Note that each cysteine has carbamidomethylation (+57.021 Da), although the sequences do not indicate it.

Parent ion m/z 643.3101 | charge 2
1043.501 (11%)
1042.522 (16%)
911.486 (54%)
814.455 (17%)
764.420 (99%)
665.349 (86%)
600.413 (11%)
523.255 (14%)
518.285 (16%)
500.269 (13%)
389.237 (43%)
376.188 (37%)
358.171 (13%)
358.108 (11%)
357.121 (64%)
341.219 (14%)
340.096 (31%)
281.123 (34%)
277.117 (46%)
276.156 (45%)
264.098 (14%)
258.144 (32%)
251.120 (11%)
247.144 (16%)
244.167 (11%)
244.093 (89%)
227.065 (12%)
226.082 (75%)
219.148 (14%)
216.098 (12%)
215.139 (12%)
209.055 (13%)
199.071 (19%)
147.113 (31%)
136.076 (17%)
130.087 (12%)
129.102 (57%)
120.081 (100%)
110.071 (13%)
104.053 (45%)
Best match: ENMFVFEIEK (99%)
Mods: none
Chemical formula: C59H88N12O18S
Calculated mass: 1284.6060 Da
Error: -0.3 ppm
Intensity explained: 81%
Residues whose order the peaks leave open: E1-N2
Annotated peaks: [(104.053, "imm. M"), (120.081, "imm. F"), (129.102, "y1-H2O"), (130.087, "y1-NH3"), (147.113, "y1"), (216.098, "a2"), (219.148, "int FV-CO"), (226.082, "b2-H2O"), (227.065, "b2-NH3"), (244.093, "b2"), (247.144, "int FV"), (258.144, "y2-H2O"), (276.156, "y2"), (277.117, "int FE"), (357.121, "b3-H2O"), (358.108, "b3-NH3"), (376.188, "int VFE"), (389.237, "y3"), (500.269, "y4-H2O"), (518.285, "y4"), (523.255, "int FVFE"), (665.349, "y5"), (764.420, "y6"), (911.486, "y7"), (1042.522, "y8")]

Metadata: Enzymatic digestion was performed using trypsin. Instrument = Q Exactive.